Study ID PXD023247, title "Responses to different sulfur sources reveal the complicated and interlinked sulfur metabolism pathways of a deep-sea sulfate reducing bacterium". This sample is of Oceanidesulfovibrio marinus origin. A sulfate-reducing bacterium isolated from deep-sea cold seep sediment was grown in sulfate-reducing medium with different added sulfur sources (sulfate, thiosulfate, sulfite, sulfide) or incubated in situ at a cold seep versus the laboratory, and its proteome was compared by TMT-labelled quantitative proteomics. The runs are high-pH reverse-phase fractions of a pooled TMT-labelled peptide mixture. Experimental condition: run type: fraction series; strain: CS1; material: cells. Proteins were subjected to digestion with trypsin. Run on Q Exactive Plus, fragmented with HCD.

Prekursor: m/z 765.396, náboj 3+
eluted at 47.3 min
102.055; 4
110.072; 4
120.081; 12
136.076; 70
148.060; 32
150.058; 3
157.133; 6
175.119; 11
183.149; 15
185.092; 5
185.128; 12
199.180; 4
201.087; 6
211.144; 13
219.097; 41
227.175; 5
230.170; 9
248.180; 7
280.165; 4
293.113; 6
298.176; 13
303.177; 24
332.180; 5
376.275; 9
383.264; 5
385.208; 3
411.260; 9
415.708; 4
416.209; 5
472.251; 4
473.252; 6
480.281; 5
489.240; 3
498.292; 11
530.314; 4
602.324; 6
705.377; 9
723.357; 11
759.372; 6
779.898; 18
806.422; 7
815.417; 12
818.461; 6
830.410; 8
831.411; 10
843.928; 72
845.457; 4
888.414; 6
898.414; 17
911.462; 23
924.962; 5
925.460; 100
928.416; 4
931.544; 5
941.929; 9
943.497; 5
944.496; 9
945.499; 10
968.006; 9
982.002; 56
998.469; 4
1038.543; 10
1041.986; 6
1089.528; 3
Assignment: (+229.16)-TQALSDEDREALAGYLLAE
How sure: 99%
Calculated monoisotopic mass: 2293.1641 Da
Intensity explained: 59%
Backbone bonds with an ion: 11 of 18
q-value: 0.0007
Stretches of unproven order: T1-A3, L4-D6, E7-D8, R9-A11
Marked peaks: imm(E) at 102.055, imm(Y) at 136.076, y1 at 148.060, int(AL-28) at 157.133, int(AL) at 185.128, int(LL-28) at 199.180, y2-18 at 201.087, y2 at 219.097, int(LL) at 227.175, cleaved tag at 230.170, y3 at 332.180, int(EALA) at 385.208, b3 at 530.314, b11^2+ at 723.357, b12^2+ at 779.898, b13^2+ at 815.417, b14^2+ at 843.928, b6 at 845.457, b15^2+ at 925.460, b16^2+ at 982.002, b17^2+ at 1038.543, b8 at 1089.528